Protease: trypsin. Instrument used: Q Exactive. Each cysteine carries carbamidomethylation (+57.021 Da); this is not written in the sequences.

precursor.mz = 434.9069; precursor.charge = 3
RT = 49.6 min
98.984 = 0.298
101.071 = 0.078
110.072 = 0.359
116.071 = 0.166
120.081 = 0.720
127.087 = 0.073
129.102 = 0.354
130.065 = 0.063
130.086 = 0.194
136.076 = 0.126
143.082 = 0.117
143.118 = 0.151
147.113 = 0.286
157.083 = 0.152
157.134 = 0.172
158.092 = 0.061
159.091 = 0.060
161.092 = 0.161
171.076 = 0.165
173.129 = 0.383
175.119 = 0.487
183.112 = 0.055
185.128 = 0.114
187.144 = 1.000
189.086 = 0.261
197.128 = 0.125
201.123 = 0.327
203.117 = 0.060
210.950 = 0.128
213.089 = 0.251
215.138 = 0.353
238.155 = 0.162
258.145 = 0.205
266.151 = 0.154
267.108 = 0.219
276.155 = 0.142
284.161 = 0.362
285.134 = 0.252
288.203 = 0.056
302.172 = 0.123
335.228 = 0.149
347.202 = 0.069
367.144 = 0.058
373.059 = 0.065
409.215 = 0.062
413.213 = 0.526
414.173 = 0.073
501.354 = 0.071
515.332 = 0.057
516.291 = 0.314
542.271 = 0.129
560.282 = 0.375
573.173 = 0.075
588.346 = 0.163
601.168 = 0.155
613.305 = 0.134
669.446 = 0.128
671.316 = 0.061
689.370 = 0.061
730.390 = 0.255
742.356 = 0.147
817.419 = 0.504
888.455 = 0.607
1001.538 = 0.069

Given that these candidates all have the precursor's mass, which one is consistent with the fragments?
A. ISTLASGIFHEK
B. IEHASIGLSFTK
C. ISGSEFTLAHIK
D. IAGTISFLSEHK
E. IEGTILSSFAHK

A - ISTLASGIFHEK.

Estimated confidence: 0.99
Annotation:
imm(H): 110.072
imm(F): 120.081
y1-H2O: 129.102
y2-NH3++: 130.065
y1-NH3: 130.086
y1: 147.113
internal LA-CO: 157.134
internal ST-CO: 161.092
internal ST-H2O: 171.076
a2: 173.129
b2-H2O: 183.112
internal LA: 185.128
internal TL-CO: 187.144
internal ST: 189.086
internal TL-H2O: 197.128
b2: 201.123
internal TL: 215.138
y2-H2O: 258.145
internal HE: 267.108
y2: 276.155
b3-H2O: 284.161
internal FH: 285.134
b3: 302.172
y7++: 409.215
y3: 413.213
y4-H2O: 542.271
y4: 560.282
y6: 730.390
y7: 817.419
y8: 888.455
y9: 1001.538